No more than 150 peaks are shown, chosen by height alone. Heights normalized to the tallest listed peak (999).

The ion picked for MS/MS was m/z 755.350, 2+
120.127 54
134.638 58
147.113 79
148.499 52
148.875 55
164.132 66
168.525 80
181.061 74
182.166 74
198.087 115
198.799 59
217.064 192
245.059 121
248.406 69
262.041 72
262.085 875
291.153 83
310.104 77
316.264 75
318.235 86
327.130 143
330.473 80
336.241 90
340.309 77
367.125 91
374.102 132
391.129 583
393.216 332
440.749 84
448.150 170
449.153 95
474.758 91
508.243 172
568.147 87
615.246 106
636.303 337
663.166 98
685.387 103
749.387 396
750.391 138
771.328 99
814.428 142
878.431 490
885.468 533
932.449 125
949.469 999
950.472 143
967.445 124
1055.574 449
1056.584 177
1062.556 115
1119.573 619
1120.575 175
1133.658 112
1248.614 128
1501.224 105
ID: M(ox)NEGLAEIQDM(ox)VK [confident]
Modifications: oxidation on M1 and oxidation on M11
Calculated mass: 1508.6851 Da
Matched intensity: 77%
Cleavages seen: 10 of 12
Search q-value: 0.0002
Neutral mass: 1508.685 Da
Stretches of unproven order: M1-N2, M11-V12
Peak labels:
949.469  y8
262.085  b2
1119.573  y10
391.129  b3
885.468  y8-CH4SO
878.431  y7
1055.574  y10-CH4SO
749.387  y6
636.303  y5
393.216  y3
1056.584  y10-CH4SO M+1
1120.575  y10 M+1
508.243  y4
448.150  b4
327.130  b3-CH4SO
950.472  y8 M+1
814.428  y7-CH4SO
750.391  y6 M+1
374.102  b3-NH3
1248.614  y11
932.449  y8-NH3
245.059  b2-NH3
198.087  b2-CH4SO
1062.556  y9
615.246  b6-NH3
685.387  y6-CH4SO
449.153  b4 M+1
147.113  y1

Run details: Organism of origin: Candidatus Thiodictyon syntrophicum str. Cad16. Sample details: strain: Cad16T; genome: GCA_002813775.1; material: cells from in situ dialysis bag culture; medium: autotrophic Pfennig's medium II; setting: Lake Cadagno chemocline, in situ. The proteins had been digested by trypsin. Run on Q Exactive, fragmented with HCD.